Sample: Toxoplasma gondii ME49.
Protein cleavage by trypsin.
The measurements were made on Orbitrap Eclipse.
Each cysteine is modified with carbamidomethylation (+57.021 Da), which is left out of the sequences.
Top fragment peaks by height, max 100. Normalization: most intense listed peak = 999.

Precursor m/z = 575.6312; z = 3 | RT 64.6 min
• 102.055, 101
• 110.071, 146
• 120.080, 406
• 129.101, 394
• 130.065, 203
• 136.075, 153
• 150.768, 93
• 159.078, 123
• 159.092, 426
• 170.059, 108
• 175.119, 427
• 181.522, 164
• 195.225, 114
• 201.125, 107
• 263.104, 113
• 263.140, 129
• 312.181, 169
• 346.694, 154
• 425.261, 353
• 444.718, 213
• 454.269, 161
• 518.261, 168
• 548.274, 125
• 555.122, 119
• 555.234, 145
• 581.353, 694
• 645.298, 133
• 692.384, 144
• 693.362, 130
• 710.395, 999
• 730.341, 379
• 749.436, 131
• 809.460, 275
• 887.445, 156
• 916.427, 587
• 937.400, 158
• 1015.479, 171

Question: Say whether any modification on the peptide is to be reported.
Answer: Yes, namely oxidation on M4.

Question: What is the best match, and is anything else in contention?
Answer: KLEM(ox)PDWVEGVIHR
Assignment confidence: 0.99

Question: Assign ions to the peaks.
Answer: {"102.055": "imm E", "110.071": "imm H", "159.092": "imm W", "175.119": "y1", "312.181": "y2", "346.694": "y6-H2O++", "425.261": "y3", "454.269": "b4-CH4SO", "518.261": "b4", "581.353": "y5", "692.384": "y6-H2O", "693.362": "y6-NH3", "710.395": "y6", "730.341": "b6", "809.460": "y7", "916.427": "b7", "1015.479": "b8"}

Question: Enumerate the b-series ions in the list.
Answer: b4, b6, b7 and b8.